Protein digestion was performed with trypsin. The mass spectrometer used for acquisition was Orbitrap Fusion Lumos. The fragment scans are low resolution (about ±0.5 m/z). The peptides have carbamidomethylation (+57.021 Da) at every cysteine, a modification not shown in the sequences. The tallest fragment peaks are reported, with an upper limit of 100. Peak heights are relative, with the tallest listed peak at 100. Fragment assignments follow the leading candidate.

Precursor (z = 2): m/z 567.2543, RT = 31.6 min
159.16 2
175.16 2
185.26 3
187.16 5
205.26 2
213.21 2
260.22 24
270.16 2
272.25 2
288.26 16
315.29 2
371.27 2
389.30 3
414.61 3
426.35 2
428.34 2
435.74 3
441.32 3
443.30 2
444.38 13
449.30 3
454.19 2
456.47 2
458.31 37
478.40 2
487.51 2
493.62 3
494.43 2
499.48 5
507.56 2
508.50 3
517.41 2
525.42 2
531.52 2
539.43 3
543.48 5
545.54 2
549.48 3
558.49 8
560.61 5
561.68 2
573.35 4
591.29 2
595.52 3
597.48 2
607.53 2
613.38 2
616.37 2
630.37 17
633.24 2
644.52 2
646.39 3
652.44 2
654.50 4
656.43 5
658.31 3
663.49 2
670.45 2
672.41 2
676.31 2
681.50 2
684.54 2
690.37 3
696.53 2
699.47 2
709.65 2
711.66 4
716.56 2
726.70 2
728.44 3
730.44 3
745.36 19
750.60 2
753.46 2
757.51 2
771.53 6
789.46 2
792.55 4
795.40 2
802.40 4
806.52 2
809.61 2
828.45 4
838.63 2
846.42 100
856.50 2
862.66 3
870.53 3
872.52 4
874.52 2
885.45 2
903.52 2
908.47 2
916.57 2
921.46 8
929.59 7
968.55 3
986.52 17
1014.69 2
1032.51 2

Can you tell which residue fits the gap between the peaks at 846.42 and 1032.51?
Taking the difference yields 186.09, in agreement with tryptophan (W), residue mass 186.08.

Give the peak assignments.
- 175.16: y1
- 458.31: y3
- 573.35: y4
- 630.37: y5
- 745.36: y6
- 846.42: y7
- 1032.51: y8
- 288.26: b2
- 389.30: b3
- 676.31: b6
- 441.32: y3-NH3
- 828.45: y7-H2O
- 371.27: b3-H2O
- 658.31: b6-H2O
- 260.22: a2
- 159.16: imm. W

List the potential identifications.
TWTDGDPWR (firm, 99%)

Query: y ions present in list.
y1, y3, y4, y5, y6, y7 and y8.